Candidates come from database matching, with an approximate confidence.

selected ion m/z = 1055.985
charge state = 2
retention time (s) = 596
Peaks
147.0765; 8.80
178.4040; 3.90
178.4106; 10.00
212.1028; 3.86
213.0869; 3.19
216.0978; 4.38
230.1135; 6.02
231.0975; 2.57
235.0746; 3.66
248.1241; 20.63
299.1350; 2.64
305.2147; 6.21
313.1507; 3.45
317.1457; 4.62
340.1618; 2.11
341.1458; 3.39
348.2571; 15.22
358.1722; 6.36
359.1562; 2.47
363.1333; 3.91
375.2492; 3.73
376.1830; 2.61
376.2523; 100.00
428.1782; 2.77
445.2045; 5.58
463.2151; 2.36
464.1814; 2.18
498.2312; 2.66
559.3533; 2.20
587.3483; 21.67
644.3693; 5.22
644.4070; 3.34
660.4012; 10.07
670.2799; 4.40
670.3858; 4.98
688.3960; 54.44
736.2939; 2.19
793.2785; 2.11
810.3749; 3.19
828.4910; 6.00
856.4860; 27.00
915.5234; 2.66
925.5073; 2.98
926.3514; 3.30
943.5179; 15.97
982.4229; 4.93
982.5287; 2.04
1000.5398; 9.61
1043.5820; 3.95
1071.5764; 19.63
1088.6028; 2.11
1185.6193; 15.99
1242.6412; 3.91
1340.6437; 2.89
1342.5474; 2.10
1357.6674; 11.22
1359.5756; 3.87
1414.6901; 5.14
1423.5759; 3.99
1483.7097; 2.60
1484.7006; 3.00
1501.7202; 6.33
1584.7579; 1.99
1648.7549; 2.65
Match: [TMTpro]-APNTPASGANGDGSM[Oxidation]SQTQ
ID confidence: 99%
Formula: C77[13C]7H136N24[15N]2O35S | Calculated monoisotopic mass: 2109.9558 Da | Cleavages seen: 16 of 18 | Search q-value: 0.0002 | Species: Achromobacter lyticus | Specificity: one end was not made by the enzyme
Peak assignments: 147.0765 (y1) | 212.1028 (internal-PN) | 216.0978 (internal-NT) | 230.1135 (y2-H2O) | 231.0975 (y2-NH3) | 235.0746 (internal-SM[Oxidation]) | 248.1241 (y2) | 299.1350 (internal-SQT-H2O) | 305.2147 (intact tag) | 313.1507 (internal-PNT) | 317.1457 (internal-SQT) | 348.2571 (a1) | 358.1722 (y3-H2O) | 359.1562 (y3-NH3) | 363.1333 (internal-M[Oxidation]SQ) | 376.1830 (y3) | 376.2523 (b1) | 445.2045 (y4-H2O) | 463.2151 (y4) | 464.1814 (internal-M[Oxidation]SQT) | 498.2312 (internal-PASGAN) | 559.3533 (a3) | 587.3483 (b3) | 660.4012 (a4) | 670.3858 (b4-H2O) | 688.3960 (b4) | 736.2939 (y7-H2O) | 828.4910 (a6) | 856.4860 (b6) | 915.5234 (a7) | 925.5073 (b7-H2O) | 926.3514 (y9) | 943.5179 (b7) | 982.5287 (b8-H2O) | 1000.5398 (b8) | 1043.5820 (a9) | 1071.5764 (b9) | 1185.6193 (b10) | 1242.6412 (b11) | 1340.6437 (b12-NH3) | 1357.6674 (b12) | 1359.5756 (y15-CH4SO) | 1414.6901 (b13) | 1423.5759 (y15) | 1483.7097 (b14-H2O) | 1484.7006 (b14-NH3) | 1501.7202 (b14) | 1584.7579 (b15-CH4SO) | 1648.7549 (b15)

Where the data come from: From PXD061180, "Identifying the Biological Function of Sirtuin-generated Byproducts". The origin of the sample is Homo sapiens. Recorded for this sample: strain: HCT116; material: cell lysate; extract: soluble fraction after 48-58 °C heat gradient; multiplexed treatments: water control, O-acetyl-ADP-ribose, ADP-ribose, nicotinamide, NAD, AMP (1 mM each). The proteins underwent trypsin digestion. For these measurements the instrument was Orbitrap Fusion Lumos and fragmentation was done by HCD.